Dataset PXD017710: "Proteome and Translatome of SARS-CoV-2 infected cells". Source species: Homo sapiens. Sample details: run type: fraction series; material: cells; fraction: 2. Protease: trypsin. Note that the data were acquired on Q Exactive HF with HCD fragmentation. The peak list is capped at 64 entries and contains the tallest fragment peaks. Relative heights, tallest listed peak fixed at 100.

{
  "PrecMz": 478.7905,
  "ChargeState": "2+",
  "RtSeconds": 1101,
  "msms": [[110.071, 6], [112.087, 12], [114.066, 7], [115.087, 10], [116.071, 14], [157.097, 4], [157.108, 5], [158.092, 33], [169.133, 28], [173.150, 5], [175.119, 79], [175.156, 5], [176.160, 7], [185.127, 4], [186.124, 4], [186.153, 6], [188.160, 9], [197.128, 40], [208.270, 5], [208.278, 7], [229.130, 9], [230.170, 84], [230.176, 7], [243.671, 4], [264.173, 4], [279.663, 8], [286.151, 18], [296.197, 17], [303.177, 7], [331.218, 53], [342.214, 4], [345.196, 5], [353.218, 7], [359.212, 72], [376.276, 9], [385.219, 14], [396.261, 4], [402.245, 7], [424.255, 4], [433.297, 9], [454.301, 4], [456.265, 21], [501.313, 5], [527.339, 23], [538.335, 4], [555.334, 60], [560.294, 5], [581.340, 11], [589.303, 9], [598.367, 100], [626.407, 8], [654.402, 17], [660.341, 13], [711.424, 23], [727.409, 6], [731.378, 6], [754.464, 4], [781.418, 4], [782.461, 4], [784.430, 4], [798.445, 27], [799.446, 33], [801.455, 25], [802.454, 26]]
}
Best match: (+229.16)-EPVVGAR [99%]
Mods: a TMT 6/10/11-plex tag on the N-terminus
Calculated monoisotopic mass: 955.5654 Da
Error: +1.1 ppm
Share of listed intensity explained: 71%
Bond coverage: 6 of 6
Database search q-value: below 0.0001
Protein match: Chitinase domain-containing protein 1 (CHID1, Q9BWS9)
Protein's organism: Homo sapiens
Precursor neutral mass: 955.566 Da
Matched peaks: 175.12 y1; 303.18 y3; 402.25 y4; 501.31 y5; 598.37 y6; 359.21 b1; 456.27 b2; 555.33 b3; 654.40 b4; 711.42 b5; 782.46 b6; 157.11 y1-H2O; 158.09 y1-NH3; 229.13 y2-NH3; 286.15 y3-NH3; 385.22 y4-NH3; 581.34 y6-NH3; 331.22 a1; 527.34 a3; 626.41 a4; 754.46 a6; 157.10 int. VG; 169.13 int. PV-CO; 197.13 int. PV; 296.20 int. PVV; 353.22 int. PVVG; 424.26 int. PVVGA; 112.09 immonium R-NH3; 230.17 whole tag